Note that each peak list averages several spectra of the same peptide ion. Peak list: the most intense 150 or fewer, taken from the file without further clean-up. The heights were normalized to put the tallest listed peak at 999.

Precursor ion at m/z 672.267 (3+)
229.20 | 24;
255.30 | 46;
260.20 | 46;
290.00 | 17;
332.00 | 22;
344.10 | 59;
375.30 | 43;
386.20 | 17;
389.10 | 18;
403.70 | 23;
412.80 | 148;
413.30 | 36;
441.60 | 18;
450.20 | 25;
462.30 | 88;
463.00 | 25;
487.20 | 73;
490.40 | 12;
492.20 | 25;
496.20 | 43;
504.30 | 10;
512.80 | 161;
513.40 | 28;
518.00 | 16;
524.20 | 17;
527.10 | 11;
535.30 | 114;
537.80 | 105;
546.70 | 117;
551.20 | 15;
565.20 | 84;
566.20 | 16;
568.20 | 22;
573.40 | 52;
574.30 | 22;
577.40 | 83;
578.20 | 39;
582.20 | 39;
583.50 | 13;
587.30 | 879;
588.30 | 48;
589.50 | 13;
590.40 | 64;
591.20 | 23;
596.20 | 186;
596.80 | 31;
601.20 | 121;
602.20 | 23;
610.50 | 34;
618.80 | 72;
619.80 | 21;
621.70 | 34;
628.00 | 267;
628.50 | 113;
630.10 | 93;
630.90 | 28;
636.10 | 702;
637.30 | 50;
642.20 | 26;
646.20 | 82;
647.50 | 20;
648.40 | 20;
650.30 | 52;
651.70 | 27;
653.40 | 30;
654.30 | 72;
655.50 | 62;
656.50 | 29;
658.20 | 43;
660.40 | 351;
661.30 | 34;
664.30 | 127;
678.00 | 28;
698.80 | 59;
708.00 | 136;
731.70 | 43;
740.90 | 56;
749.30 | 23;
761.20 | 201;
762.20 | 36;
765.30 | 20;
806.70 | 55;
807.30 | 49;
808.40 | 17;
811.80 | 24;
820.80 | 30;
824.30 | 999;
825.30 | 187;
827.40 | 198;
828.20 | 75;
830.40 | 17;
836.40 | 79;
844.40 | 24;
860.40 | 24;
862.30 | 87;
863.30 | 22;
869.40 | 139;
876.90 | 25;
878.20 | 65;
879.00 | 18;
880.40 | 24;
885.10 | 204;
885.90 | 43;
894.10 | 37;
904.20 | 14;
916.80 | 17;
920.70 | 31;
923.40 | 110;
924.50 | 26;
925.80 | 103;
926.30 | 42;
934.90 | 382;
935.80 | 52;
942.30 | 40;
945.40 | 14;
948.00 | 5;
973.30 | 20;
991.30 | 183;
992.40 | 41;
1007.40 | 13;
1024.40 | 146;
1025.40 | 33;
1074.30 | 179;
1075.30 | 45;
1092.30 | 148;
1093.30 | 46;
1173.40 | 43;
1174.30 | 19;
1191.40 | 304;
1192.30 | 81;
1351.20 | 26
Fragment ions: 229.20: b2; 260.20: y2; 344.10: b3; 375.30: y3; 412.80: y6^2; 462.30: y7^2; 512.80: y8^2; 535.30: y4; 537.80: b9-H2O^2; 546.70: b9^2; 577.40: y9^2; 587.30: b10-H2O^2; 596.20: b10^2; 601.20: b5; 602.20: b5+i; 628.00: y10^2; 646.20: y5-H2O; 664.30: y5; 708.00: y11^2; 761.20: b6; 762.20: b6+i; 807.30: y6-NH3; 808.40: y6-NH3+i; 824.30: y6; 825.30: y6+i; 827.40: y13-H2O^2; 836.40: y13^2; 862.30: b7; 863.30: b7+i; 869.40: b14-H2O^2; 923.40: y7; 924.50: y7+i; 925.80: b15-H2O^2; 934.90: b15^2; 991.30: b8; 992.40: b8+i; 1024.40: y8; 1025.40: y8+i; 1074.30: b9-H2O; 1075.30: b9-H2O+i; 1092.30: b9; 1093.30: b9+i; 1173.40: b10-H2O; 1174.30: b10-H2O+i; 1191.40: b10; 1192.30: b10+i
Best candidate: LDDPC(+57.02)C(+57.02)TETVC(+57.02)EC(+57.02)DIK
Posterior probability: 99%
PTMs: carbamidomethylation on C5, carbamidomethylation on C6, carbamidomethylation on C11 and carbamidomethylation on C13; Theoretical neutral mass: 2013.7788 Da; Matched intensity: 62%; Organism: Gallus gallus; Order not shown by the fragments: L1-D2, P4-C5

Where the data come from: Organism: Gallus gallus. Fragmentation was done with CID. Fragment tolerance: 0.5 m/z.